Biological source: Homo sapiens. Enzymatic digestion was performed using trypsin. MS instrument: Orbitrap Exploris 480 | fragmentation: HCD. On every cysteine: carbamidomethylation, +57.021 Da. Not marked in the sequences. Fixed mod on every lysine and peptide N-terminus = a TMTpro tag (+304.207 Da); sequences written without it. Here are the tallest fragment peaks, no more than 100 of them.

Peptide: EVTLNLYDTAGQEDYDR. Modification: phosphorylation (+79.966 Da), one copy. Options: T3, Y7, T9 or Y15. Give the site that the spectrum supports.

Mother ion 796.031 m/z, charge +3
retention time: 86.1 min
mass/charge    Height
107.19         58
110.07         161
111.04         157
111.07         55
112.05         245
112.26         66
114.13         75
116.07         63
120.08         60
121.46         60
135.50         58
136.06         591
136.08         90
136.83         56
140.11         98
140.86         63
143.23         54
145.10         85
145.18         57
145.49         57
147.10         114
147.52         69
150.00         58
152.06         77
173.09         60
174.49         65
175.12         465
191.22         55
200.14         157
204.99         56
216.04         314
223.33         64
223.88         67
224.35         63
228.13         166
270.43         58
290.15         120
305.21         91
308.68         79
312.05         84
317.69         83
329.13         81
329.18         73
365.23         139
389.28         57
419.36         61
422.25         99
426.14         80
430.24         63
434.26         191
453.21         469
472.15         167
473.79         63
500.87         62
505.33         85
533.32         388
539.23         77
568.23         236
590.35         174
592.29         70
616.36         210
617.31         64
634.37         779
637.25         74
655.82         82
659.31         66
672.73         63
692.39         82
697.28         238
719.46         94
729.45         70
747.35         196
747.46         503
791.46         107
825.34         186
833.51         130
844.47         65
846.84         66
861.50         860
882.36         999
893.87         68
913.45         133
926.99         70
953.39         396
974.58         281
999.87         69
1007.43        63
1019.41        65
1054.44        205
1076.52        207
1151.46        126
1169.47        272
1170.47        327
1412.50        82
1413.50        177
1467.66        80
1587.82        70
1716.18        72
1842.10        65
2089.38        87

The site is Y7: EVTLNLY[Phospho]DTAGQEDYDR. The observation of y9 at 1054.44 and y10 at 1169.47 is consistent with Y7 and inconsistent with T9. Compatible with b3 at 634.37, b4 at 747.46 and b5 at 861.50: Y7. Not compatible: T3. Judged by y3 at 453.21, y7 at 882.36 and y8 at 953.39, the fit is to Y7 and not to Y15.

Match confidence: 99%
Assigned peaks:
- 136.08: imm Y
- 145.10: int. TA-CO
- 173.09: int. TA
- 175.12: y1
- 200.14: int. LN-CO
- 216.04: imm Y(ph)
- 228.13: int. LN
- 290.15: y2
- 305.21: whole tag
- 329.18: int. TLN
- 434.26: b1
- 453.21: y3
- 472.15: int. LY[Phospho]D
- 505.33: a2
- 533.32: b2
- 568.23: y4
- 616.36: b3-H2O
- 634.37: b3
- 697.28: y5
- 719.46: a4
- 729.45: b4-H2O
- 747.46: b4
- 825.34: y6
- 833.51: a5
- 844.47: b5-NH3
- 861.50: b5
- 882.36: y7
- 953.39: y8
- 974.58: b6
- 1054.44: y9
- 1151.46: y10-H2O
- 1169.47: y10
- 1170.47: y10 iso1
- 1412.50: y11